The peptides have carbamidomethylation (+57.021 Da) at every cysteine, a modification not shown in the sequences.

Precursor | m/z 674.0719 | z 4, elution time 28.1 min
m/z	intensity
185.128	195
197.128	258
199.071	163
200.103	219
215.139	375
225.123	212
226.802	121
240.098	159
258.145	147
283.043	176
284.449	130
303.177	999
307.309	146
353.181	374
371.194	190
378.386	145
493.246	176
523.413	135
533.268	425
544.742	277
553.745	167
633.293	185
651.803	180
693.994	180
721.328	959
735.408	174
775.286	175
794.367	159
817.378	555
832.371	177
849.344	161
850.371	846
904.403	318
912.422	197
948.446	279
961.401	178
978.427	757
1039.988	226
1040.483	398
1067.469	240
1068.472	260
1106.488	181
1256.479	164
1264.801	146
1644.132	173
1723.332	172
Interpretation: LAQSSAGPSAPRPGPHDYSPSSGADQR (confidence 0.90)
Mods: none | Formula: C112H173N37O41 | Calculated mass: 2692.2590 Da | Intensity explained: 33% | Bonds covered: 9 of 26 | Protein match: Ataxin 2 (ATXN2, A0A671UVD5) | Protein positions: 310-336 | Organism: Sparus aurata | Neutral mass: 2692.258 Da
Annotation: 185.128 = b2+, 303.177 = y2+, 353.181 = internal PSAP, 633.293 = y6+, 794.367 = y24+++, 817.378 = y8+, 904.403 = y9+, 912.422 = y17++, 1039.988 = y20++, 1040.483 = y20++ 13C, 1067.469 = y10+, 1068.472 = y10+ 13C
Further peaks fit a co-eluting peptide: ELQQEGMTEAGR, charge 2, m/z 674.81; its peaks: 371.194 = b3+, 533.268 = y5+, 721.328 = y7+, 850.371 = y8+, 978.427 = y9+, 1106.488 = y10+

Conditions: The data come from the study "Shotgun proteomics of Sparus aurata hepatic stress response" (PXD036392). Taxon: Sparus aurata. Digest: trypsin. These spectra were measured on Q Exactive.